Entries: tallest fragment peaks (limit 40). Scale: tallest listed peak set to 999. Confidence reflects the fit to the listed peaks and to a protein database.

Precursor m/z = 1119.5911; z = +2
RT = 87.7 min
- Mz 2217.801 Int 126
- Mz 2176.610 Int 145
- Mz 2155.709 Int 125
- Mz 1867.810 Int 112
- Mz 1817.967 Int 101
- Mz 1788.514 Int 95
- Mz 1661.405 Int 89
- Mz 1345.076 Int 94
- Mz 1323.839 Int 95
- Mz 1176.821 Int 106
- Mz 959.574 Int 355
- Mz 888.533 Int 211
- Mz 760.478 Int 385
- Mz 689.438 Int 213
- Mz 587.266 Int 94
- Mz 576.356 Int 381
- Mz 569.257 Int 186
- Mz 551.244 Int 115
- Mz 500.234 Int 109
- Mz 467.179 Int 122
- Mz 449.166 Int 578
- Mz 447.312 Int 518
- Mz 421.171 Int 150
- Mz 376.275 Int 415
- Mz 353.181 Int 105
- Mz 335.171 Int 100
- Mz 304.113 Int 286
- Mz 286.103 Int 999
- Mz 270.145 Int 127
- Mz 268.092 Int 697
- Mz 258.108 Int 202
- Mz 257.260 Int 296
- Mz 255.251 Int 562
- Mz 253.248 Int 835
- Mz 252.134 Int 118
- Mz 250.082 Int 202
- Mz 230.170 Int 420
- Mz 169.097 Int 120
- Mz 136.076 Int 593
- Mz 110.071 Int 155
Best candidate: [Acetyl]-SSSYLPATTESIAQALEAK[TMT6plex], 0.99
Elemental formula: C95[13C]4H161N22[15N]O35 | Precursor error: +2.1 ppm | Source protein: 26S proteasome regulatory subunit rpn6 (KIW84_050854, A0A9D4WII6) | Protein positions: 2-20 | Species: Pisum sativum | Neutral mass: 2237.168 Da | Residues the ladder does not order: S1-S3, L5-I12
Fragment assignments:
ion	m/z
imm. Y	136.076
internal-PA	169.097
intact tag	230.170
internal-PAT-H2O	252.134
internal-PAT	270.145
b3-H2O	286.103
b3	304.113
y1	376.275
y2	447.312
b4-H2O	449.166
b4	467.179
internal-PATTE	500.234
y3	576.356
internal-PATTES	587.266
y4	689.438
y5	760.478
y6	888.533
y7	959.574

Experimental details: The sample material stems from Lathyrus oleraceus subsp. oleraceus. Conditions of this sample: material: seed protein isolate. Digest: trypsin. Spectra from Q Exactive.